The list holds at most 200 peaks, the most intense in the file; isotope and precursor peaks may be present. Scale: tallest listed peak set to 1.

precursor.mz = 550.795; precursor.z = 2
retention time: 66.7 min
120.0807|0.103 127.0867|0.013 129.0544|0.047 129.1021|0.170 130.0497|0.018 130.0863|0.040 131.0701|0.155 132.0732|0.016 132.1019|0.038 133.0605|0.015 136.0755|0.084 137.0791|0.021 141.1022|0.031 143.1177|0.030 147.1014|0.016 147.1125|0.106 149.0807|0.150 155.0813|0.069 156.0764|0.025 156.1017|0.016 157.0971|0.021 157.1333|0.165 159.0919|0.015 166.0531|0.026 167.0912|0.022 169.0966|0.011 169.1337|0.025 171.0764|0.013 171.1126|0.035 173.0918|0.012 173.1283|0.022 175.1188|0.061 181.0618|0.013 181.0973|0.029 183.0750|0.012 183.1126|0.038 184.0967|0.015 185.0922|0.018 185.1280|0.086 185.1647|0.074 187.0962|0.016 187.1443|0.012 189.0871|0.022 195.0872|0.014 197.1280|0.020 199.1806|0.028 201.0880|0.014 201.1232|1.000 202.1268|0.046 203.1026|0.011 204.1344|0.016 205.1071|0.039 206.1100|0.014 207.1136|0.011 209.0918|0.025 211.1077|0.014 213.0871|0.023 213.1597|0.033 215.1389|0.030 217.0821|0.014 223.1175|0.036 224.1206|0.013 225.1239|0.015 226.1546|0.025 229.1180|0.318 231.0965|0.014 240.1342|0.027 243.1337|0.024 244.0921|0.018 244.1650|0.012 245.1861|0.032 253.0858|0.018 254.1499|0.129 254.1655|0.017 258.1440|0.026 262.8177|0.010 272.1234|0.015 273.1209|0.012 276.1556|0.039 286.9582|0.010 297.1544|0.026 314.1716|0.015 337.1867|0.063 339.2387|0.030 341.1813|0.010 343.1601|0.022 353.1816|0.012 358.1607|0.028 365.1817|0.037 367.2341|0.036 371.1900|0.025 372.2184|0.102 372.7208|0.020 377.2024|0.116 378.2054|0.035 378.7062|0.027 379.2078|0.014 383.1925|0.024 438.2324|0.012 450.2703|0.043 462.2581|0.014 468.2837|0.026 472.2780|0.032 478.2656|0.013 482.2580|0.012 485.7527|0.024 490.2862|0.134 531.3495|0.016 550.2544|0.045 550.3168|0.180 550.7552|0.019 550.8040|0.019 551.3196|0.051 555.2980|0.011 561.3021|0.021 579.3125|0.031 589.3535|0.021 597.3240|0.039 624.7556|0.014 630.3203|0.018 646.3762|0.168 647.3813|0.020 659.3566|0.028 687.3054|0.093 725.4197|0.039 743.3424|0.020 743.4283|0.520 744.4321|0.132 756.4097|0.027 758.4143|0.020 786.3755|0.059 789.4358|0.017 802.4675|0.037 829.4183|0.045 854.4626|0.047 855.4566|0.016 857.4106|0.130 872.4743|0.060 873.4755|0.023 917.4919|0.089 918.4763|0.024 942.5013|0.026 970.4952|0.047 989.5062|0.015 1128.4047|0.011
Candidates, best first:
* DLEPGVLTEK (prob. 0.99)
Formula: C48H81N11O18; Bond coverage: 8 of 9; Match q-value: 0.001
Peak annotations: 201.1232 [a2], 743.4283 [y7], 229.1180 [b2], 129.1021 [y1-H2O], 646.3762 [y6], 490.2862 [y4], 744.4321 [y7+i], 254.1499 [internal PGV], 377.2024 [y3], 147.1125 [y1], 372.2184 [y7^2], 185.1647 [internal VL-CO], 155.0813 [internal PG], 872.4743 [y8], 854.4626 [y8-H2O], 202.1268 [a2+i], 130.0863 [y1-NH3], 725.4197 [y7-H2O], 276.1556 [y2], 597.3240 [internal PGVLTE], 367.2341 [internal PGVL], 378.2054 [y3+i], 213.1597 [internal VL], 472.2780 [y4-H2O], 215.1389 [internal LT], 358.1607 [b3], 258.1440 [y2-H2O], 468.2837 [internal PGVLT], 383.1925 [internal EPGV], 243.1337 [internal LE], 213.0871 [internal TE-H2O], 873.4755 [y8+i], 589.3535 [y5], 157.0971 [internal GV], 197.1280 [internal LT-H2O], 372.7208 [y7^2+i], 647.3813 [y6+i], 225.1239 [internal LE-H2O], 211.1077 [b2-H2O], 231.0965 [internal TE], 379.2078 [y3+2i], 127.0867 [internal PG-CO], 187.1443 [internal LT-CO], 203.1026 [internal TE-CO]

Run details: Biological source: Marchantia polymorpha. Cleavage enzyme: trypsin. Recorded with HCD fragmentation (instrument: Orbitrap Exploris 480).